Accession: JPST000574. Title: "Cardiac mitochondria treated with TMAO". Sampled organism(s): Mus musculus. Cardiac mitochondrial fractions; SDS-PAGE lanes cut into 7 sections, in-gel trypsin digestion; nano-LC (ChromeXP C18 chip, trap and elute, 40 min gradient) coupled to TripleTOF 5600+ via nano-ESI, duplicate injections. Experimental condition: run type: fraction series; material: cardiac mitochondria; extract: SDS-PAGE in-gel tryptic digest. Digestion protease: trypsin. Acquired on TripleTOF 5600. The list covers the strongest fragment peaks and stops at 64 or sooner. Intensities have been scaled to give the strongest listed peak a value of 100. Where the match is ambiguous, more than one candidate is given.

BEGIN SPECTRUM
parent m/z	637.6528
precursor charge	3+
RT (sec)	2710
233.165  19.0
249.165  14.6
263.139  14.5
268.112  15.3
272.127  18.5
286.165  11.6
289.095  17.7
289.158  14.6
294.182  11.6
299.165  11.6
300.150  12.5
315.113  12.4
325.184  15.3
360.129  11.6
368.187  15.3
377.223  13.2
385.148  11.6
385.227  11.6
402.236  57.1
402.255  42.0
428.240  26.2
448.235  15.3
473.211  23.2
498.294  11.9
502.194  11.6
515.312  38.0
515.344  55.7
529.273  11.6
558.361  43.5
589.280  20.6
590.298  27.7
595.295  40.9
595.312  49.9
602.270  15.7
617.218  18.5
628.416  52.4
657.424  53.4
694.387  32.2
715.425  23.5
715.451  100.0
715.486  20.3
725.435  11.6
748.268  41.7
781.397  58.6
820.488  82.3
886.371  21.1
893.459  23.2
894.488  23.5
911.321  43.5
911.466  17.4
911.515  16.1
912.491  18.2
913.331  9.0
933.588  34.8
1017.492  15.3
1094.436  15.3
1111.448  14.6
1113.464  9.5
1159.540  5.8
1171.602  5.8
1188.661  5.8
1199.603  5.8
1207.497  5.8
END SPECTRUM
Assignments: 289.095 b3, 448.235 y3, 473.211 b5, 595.295 y4, 602.270 b6, 781.397 y6, 886.371 b9-H2O, 894.488 y7
Sequence: C[+57.0215]GAIAEQSSLLSVFC[+57.0215]LR [90%]
Modifications: carbamidomethylation on C1 and carbamidomethylation on C15; Intensity explained: 14%; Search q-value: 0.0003; Source protein: Leucine-rich PPR motif-containing protein, mitochondrial (Lrpprc, Q6PB66); Taxon: Mus musculus; Order taken from the database: C1-A3, I4-A5, Q7-L10, S12-V13, C15-R17